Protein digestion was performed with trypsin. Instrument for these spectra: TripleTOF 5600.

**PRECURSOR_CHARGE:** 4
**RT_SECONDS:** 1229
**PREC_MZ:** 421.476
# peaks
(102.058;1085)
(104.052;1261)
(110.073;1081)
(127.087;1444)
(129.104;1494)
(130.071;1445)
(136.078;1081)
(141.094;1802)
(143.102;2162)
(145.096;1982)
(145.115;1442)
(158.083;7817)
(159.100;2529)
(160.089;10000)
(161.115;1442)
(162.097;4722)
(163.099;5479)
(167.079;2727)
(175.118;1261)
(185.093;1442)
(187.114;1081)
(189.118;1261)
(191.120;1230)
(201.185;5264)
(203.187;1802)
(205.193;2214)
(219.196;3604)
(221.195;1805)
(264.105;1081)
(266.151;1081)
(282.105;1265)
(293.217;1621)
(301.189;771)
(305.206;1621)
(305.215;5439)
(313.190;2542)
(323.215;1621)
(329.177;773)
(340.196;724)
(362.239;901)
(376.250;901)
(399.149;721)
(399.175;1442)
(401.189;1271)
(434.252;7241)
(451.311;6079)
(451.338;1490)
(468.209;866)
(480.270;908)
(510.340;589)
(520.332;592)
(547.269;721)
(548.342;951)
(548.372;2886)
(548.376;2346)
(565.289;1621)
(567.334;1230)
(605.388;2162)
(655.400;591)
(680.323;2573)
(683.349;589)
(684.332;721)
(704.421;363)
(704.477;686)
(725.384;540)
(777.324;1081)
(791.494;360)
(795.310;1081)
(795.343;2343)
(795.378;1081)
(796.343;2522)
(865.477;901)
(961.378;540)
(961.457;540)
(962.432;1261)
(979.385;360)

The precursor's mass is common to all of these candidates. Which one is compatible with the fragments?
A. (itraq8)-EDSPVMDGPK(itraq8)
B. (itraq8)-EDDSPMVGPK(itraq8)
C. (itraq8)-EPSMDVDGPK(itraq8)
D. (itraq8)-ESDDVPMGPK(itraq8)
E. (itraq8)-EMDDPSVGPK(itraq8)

(itraq8)-EMDDPSVGPK(itraq8), labeled E. Tally of matched b and y ions: 4 for A, 4 for B, 4 for C, 4 for D and 8 for E.

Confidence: very high, 99%
Peak annotations: y1 451.31 | y2 548.37 | y3 605.39 | y5 791.49 | b1 434.25 | b2 565.29 | b3 680.32 | b4 795.34 | b4-H2O 777.32 | M immonium 104.05